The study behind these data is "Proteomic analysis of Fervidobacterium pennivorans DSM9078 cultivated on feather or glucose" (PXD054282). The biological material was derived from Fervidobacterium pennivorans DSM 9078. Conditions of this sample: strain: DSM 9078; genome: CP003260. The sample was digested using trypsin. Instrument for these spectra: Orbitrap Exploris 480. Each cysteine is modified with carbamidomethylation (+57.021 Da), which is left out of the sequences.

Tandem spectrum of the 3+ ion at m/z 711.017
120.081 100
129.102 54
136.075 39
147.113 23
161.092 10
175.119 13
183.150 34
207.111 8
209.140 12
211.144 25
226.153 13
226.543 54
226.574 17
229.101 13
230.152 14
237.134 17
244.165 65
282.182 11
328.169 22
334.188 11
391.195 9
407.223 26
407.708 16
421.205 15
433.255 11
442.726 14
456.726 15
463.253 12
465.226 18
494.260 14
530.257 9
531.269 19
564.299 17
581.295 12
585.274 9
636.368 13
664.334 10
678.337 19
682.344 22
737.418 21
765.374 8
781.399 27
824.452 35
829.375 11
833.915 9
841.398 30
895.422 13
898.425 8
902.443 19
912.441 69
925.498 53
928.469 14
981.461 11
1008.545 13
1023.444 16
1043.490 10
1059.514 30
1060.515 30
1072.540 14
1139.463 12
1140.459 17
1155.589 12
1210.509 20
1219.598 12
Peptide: MPVHVNYAFM(+15.99)TSTTKYPK
Confidence: very high
Molecular formula: C97H147N23O27S2; Calculated monoisotopic mass: 2130.0278 Da; Matched intensity: 66%; Source protein: ABC-type sugar transport system, periplasmic component (Ferpe_0452, H9UAP9); Location: 299-316; Species: Fervidobacterium pennivorans
Fragment annotation: immonium F 120.08 | y1-H2O 129.10 | immonium Y 136.08 | y1 147.11 | VH-CO internal 209.14 | y2-H2O 226.15 | b2 229.10 | TK internal 230.15 | VH internal 237.13 | y2 244.17 | b3 328.17 | PVH internal 334.19 | y3 407.22 | b7(2+) 421.21 | PVHV internal 433.26 | b8(2+) 456.73 | y8(2+) 463.25 | b4 465.23 | TTKY internal 494.26 | b9(2+) 530.26 | b5 564.30 | y5 636.37 | b6 678.34 | y6 737.42 | y7 824.45 | y14(2+) 833.92 | b7 841.40 | b8-NH3 895.42 | y15(2+) 902.44 | b8 912.44 | y8 925.50 | b9 1059.51 | b9+i 1060.52 | y9 1072.54 | y10 1219.60